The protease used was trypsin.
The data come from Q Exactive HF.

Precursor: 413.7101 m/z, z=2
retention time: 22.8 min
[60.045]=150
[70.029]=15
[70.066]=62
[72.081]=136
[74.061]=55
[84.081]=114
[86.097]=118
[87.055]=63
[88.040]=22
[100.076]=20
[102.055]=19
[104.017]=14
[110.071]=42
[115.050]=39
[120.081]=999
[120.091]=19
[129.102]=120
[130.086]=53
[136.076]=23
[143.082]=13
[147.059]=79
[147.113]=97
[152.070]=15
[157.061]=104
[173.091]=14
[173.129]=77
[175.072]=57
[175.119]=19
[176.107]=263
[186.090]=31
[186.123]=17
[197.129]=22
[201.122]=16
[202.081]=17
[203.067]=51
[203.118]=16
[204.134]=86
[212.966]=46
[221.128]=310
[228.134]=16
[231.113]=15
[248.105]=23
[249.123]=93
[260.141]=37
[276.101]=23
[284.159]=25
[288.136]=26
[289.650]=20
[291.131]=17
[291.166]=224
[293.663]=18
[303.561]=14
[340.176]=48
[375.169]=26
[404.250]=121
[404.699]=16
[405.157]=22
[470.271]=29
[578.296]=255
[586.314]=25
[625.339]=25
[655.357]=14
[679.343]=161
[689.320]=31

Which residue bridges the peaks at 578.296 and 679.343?
They sit 101.047 apart, and that matches threonine (T) (residue mass 101.048).

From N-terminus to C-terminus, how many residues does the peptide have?
Residue count: 7.

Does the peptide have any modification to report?
Yes. To report: propionamide on C3.

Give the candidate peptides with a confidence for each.
FTC[Propionamide]LSGK
Certainty: 99%

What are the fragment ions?
y1 = 147.113, y2 = 204.134, y3 = 291.166, y4 = 404.250, y5 = 578.296, y5 2+ = 289.650, y6 = 679.343, y6 2+ = 340.176, b2 = 249.123, y1-H2O = 129.102, y1-NH3 = 130.086, y2-H2O = 186.123, b2-H2O = 231.113, b3-H2O = 405.157, a2 = 221.128, internal LS-CO = 173.129, internal LS = 201.122, internal TC[Propionamide]-CO = 248.105, internal C[Propionamide]L-CO = 260.141, internal TC[Propionamide] = 276.101, internal C[Propionamide]L = 288.136, internal C[Propionamide]LS = 375.169, immonium S = 60.045, immonium T = 74.061, immonium K-NH3 = 84.081, immonium L/I = 86.097, immonium F = 120.081

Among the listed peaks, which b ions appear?
b2.